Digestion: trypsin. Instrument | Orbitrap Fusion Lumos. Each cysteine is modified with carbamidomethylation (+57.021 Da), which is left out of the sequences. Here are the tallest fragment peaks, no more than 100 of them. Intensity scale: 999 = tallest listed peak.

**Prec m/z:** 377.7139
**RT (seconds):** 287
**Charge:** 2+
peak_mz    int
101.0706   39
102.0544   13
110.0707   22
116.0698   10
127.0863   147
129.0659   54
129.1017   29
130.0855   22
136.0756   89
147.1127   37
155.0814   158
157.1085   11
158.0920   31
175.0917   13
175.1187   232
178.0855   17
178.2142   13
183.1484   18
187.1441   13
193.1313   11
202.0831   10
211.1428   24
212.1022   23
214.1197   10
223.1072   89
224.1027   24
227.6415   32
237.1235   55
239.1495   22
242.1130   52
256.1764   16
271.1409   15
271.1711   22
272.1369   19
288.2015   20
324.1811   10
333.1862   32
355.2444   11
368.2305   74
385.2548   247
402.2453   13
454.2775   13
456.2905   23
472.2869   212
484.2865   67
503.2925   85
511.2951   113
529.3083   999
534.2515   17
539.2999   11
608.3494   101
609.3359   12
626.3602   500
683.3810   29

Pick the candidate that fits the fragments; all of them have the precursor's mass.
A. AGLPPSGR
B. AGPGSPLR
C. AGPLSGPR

B fits best. Matched b and y ions by option: 4 for A, 8 for B and 5 for C.

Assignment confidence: secure
Peaks accounted for: 529.3083 -> y5; 626.3602 -> y6; 385.2548 -> y3; 175.1187 -> y1; 472.2869 -> y4; 155.0814 -> int(GP); 127.0863 -> int(GP-CO); 511.2951 -> y5-H2O; 608.3494 -> y6-H2O; 368.2305 -> y3-NH3; 129.0659 -> b2; 242.1130 -> int(PGS); 101.0706 -> a2; 333.1862 -> y7-H2O++; 227.6415 -> y4-H2O++; 158.0920 -> y1-NH3; 683.3810 -> y7; 224.1027 -> int(PGS-H2O); 211.1428 -> int(PL); 212.1022 -> int(GPG); 288.2015 -> y2; 183.1484 -> int(PL-CO); 454.2775 -> y4-H2O; 609.3359 -> y6-NH3; 157.1085 -> y1-H2O